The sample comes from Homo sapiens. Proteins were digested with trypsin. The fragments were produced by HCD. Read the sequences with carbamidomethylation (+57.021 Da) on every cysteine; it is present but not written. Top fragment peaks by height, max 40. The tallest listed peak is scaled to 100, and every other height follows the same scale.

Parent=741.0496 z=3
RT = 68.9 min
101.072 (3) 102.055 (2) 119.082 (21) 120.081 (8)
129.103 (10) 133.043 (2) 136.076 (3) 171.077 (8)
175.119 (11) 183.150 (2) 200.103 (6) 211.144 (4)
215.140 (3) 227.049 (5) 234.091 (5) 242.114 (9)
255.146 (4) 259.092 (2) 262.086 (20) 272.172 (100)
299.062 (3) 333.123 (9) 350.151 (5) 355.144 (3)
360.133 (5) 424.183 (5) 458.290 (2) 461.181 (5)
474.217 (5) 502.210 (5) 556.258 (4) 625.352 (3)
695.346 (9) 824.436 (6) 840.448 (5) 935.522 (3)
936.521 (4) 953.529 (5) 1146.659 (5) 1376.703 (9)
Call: TCAQLPPCFPIKIPPNDPR
Estimated confidence: 0.99
Close rivals: n/a
PTMs: only the fixed ones | Elemental formula: C99H157N27O27S2 | Matched intensity: 68% | Backbone bonds with an ion: 9 of 18 | Observed mass: 2220.127 Da | Order taken from the database: T1-C2, P6-F9, P10-I11, K12-I13, P14-D17
Interpreted peaks: 101.072 immonium Q | 120.081 immonium F | 133.043 immonium C(cam) | 175.119 y1 | 183.150 internal LP-CO | 200.103 internal AQ | 211.144 internal LP | 234.091 a2 | 255.146 y2-NH3 | 262.086 b2 | 272.172 y2 | 333.123 b3 | 355.144 internal PPC | 360.133 internal CAQ | 424.183 internal PPND | 461.181 b4 | 502.210 internal PPCF | 556.258 b5-H2O | 695.346 y6 | 824.436 y14 2+ | 936.521 y8 | 1146.659 y10